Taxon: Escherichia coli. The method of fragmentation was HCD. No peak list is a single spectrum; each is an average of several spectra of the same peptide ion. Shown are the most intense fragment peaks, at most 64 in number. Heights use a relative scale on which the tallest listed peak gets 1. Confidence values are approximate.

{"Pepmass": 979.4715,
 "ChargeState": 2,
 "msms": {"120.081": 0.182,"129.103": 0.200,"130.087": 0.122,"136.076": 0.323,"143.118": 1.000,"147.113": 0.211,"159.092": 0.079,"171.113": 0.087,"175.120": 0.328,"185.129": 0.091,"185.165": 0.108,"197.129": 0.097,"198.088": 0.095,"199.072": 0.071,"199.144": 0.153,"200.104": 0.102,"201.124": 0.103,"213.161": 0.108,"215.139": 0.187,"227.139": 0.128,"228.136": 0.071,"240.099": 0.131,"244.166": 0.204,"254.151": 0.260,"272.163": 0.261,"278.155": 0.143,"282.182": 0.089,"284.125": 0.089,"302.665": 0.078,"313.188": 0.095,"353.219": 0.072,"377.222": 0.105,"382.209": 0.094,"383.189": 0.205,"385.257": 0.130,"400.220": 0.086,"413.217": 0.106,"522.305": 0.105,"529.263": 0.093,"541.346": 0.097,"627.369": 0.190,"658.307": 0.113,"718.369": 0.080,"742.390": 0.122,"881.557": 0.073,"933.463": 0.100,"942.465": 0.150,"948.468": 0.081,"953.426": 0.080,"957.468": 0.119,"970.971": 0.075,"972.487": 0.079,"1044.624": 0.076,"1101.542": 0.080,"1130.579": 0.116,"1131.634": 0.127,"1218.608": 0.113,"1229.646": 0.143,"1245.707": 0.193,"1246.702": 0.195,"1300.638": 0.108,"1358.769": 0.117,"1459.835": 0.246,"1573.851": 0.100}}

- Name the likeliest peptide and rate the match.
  {"IT[Carbamidomethyl]EQEAQEMVDHLVMK": "confident, 99%"}

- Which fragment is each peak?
  147.113  y(1)
278.155  y(2)
377.222  y(3)
627.369  y(5)
742.390  y(6)
972.487  y(8)
1101.542  y(9)
1300.638  y(11)
272.163  b(2)
529.263  b(4)
658.307  b(5)
129.103  y(1)-H2O
130.087  y(1)-NH3
254.151  b(2)-H2O
383.189  b(3)-H2O
244.166  a(2)
970.971  prec-NH3++

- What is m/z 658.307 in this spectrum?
  The m/z 658.307 peak is b(5), meaning the first 5 residues (ITEQE), charge 1+.